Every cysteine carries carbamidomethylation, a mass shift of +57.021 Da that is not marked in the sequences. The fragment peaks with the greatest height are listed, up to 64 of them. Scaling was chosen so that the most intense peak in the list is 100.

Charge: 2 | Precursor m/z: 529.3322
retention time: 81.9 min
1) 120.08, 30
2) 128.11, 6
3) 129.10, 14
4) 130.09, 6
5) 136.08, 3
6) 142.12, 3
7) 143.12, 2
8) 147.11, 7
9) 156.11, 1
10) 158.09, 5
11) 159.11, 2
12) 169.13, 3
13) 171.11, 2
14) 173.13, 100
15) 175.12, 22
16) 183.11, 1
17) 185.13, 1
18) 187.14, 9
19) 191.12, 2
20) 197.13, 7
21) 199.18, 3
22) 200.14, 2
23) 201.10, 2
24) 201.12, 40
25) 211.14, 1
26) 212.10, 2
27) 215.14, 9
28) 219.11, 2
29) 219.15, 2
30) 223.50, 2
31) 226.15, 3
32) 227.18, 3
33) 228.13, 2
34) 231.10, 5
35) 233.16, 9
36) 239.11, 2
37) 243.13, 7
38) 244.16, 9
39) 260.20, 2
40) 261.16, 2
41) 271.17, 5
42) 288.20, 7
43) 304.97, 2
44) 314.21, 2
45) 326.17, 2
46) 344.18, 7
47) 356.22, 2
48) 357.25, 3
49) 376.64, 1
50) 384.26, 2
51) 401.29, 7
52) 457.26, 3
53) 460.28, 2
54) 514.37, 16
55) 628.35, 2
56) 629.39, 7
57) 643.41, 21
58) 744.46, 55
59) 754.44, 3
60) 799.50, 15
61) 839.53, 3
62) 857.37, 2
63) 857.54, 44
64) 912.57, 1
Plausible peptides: {"ELTLSLLLR": "very strong, 99%"}
Modifications: none
Elemental formula: C48H88N12O14
Error: -4.2 ppm
Share of listed intensity explained: 17%
Backbone bonds with an ion: 7 of 8
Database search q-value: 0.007
Observed mass: 1056.650 Da
Stretches of unproven order: E1-L2
What each peak is: y1 175.12, y4 514.37, a2 215.14, y3 401.29, b2 243.13, b3 344.18, y2 288.20, y1-NH3 158.09, y2-NH3 271.17, b4 457.26, b3-H2O 326.17, y3-NH3 384.26

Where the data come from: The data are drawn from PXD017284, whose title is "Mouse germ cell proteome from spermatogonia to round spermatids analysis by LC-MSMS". The sample analysed here came from Mus musculus. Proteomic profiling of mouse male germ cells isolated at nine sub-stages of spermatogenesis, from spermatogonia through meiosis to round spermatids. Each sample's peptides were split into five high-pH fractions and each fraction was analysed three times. Recorded for this sample: material: male germ cells; fraction: fraction 5. Protease: trypsin. MS2 spectra: HCD, acquired on Q Exactive HF.